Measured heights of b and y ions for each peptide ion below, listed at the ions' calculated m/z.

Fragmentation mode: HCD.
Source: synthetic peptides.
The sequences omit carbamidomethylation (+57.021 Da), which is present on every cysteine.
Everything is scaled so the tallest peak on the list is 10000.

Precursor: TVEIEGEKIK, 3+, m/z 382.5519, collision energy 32
147.113;7393 (y1)
201.123;9565 (b2)
260.197;4348 (y2)
287.682;870 (y5++)
330.166;1740 (b3)
352.203;435 (y6++)
388.292;3479 (y3)
408.745;435 (y7++)
517.334;870 (y4)
574.356;9131 (y5)
703.398;10000 (y6)
816.483;2610 (y7)
945.525;870 (y8)

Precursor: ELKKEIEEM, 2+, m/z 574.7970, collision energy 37
150.058;10000 (y1)
243.134;1300 (b2)
279.101;800 (y2)
371.229;1200 (b3)
499.324;1600 (b4)
500.271;1600 (b8++)
510.276;700 (y8++)
628.366;3401 (b5)
741.451;800 (b6)
778.365;1100 (y6)
870.493;1100 (b7)
906.460;1700 (y7)
999.536;500 (b8)

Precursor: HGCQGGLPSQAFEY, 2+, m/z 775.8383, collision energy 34
182.081;1400 (y1)
195.088;400 (b2)
311.124;400 (y2)
355.118;400 (b3)
355.656;300 (b7++)
404.182;400 (b8++)
447.698;200 (b9++)
458.192;200 (y3)
483.177;600 (b4)
511.727;100 (b10++)
540.198;400 (b5)
547.246;2000 (b11++)
597.220;1700 (b6)
710.304;10000 (b7)
807.357;200 (b8)
841.373;300 (y7)
894.389;500 (b9)
1022.447;800 (b10)
1093.484;1899 (b11)
1240.553;500 (b12)

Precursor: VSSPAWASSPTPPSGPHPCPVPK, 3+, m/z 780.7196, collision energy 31
147.113;500 (y1)
187.108;200 (b2)
244.166;3899 (y2)
343.234;100 (y3)
440.287;300 (y4)
442.230;200 (b5)
586.798;800 (y11++)
628.309;300 (b6)
635.324;10000 (y12++)
685.848;500 (y13++)
697.370;900 (y6)
734.374;2000 (y14++)
777.890;1700 (y15++)
821.406;2100 (y16++)
856.925;2100 (y17++)
931.482;200 (y8)
949.965;700 (y18++)
950.936;200 (b19++)
985.483;300 (y19++)
988.503;500 (y9)
999.462;300 (b20++)
1034.010;300 (y20++)
1075.535;300 (y10)
1077.526;200 (y21++)
1172.588;1801 (y11)
1269.641;3401 (y12)
1370.688;500 (y13)
1467.741;800 (y14)

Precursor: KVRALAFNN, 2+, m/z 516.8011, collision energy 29
133.061;7998 (y1)
228.171;200 (b2)
247.104;7002 (y2)
320.219;1000 (b6++)
384.272;800 (b3)
393.753;3701 (b7++)
394.172;1700 (y3)
450.774;8999 (b8++)
455.309;400 (b4)
465.209;900 (y4)
568.393;3899 (b5)
639.430;6401 (b6)
649.330;200 (y6)
786.498;10000 (b7)
805.432;1400 (y7)
900.541;6699 (b8)
904.500;1600 (y8)

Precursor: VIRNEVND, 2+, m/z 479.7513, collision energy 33
134.045;900 (y1)
213.160;400 (b2)
248.088;2000 (y2)
306.677;900 (b5++)
356.211;100 (b6++)
369.261;500 (b3)
483.304;600 (b4)
612.346;10000 (b5)
711.415;4199 (b6)
746.343;1100 (y6)
825.458;700 (b7)
859.427;400 (y7)

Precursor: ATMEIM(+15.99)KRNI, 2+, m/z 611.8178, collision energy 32
173.092;6465 (b2)
395.734;4390 (y6++)
402.246;4390 (y3)
433.175;5122 (b4)
525.775;10000 (y8++)
530.341;4756 (y4)
546.259;5854 (b5)
576.299;7441 (y9++)
677.376;9634 (y5)
790.460;9146 (y6)
919.503;7803 (y7)
1050.543;9023 (y8)

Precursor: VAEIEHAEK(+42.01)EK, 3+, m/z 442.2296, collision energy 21
171.113;1400 (b2)
300.155;200 (b3)
392.203;300 (y6++)
456.725;500 (y7++)
513.267;1200 (y8++)
575.304;200 (y4)
577.788;7100 (y9++)
613.307;10000 (y10++)
646.341;400 (y5)
783.400;300 (y6)
912.442;200 (y7)

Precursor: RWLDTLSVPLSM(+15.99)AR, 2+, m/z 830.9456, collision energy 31
175.119;2000 (y1)
246.156;700 (y2)
343.188;300 (b2)
456.272;300 (b3)
571.299;10000 (b4)
672.346;400 (b5)
690.360;800 (y6)
785.430;1100 (b6)
789.429;200 (y7)
872.462;600 (b7)
876.461;300 (y8)
971.531;2700 (b8)
1090.593;2900 (y10)
1181.668;500 (b10)
1205.620;200 (y11)
1268.700;300 (b11)
1318.703;200 (y12)
1504.783;300 (y13)

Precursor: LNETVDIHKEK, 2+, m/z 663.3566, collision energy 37
147.113;2700 (y1)
228.134;10000 (b2)
276.155;3201 (y2)
357.177;2700 (b3)
404.250;4199 (y3)
541.309;8901 (y4)
606.815;600 (y10++)
654.393;4900 (y5)
769.420;6602 (y6)
868.489;5000 (y7)
969.536;4900 (y8)
1098.579;2900 (y9)
1212.622;1500 (y10)

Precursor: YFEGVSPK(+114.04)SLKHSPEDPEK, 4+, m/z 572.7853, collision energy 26
147.113;600 (y1)
311.139;4299 (b2)
357.669;400 (y6++)
373.208;4199 (y3)
401.185;200 (y7++)
440.182;800 (b3)
469.714;500 (y8++)
488.235;200 (y4)
535.946;1801 (y13+++)
564.957;2800 (y14+++)
596.271;200 (b5)
597.979;400 (y15+++)
616.987;4600 (y16+++)
633.820;700 (y11++)
639.311;500 (b16+++)
660.001;10000 (y17+++)
709.023;3501 (y18+++)
714.330;1200 (y6)
744.386;600 (b12++)
787.902;400 (b13++)
801.362;500 (y7)
803.415;4800 (y13++)
846.931;3501 (y14++)
896.465;400 (y15++)
924.976;1801 (y16++)
938.421;300 (y8)

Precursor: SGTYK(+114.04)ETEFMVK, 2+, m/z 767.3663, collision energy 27
147.113;4600 (y1)
246.108;2300 (b3)
246.181;2600 (y2)
377.222;3000 (y3)
524.290;2800 (y4)
563.284;2200 (y8++)
644.816;7100 (y9++)
651.310;3701 (b5)
653.333;2500 (y5)
695.340;3999 (y10++)
754.380;5898 (y6)
883.423;10000 (y7)
1125.561;9902 (y8)

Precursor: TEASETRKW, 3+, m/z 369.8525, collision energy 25
205.097;500 (y1)
231.098;1600 (b2)
295.674;600 (y4++)
333.192;100 (y2)
360.195;400 (y5++)
403.711;2800 (y6++)
439.230;10000 (y7++)
489.293;200 (y3)
503.751;3000 (y8++)
590.341;1100 (y4)
719.383;1100 (y5)
806.416;1100 (y6)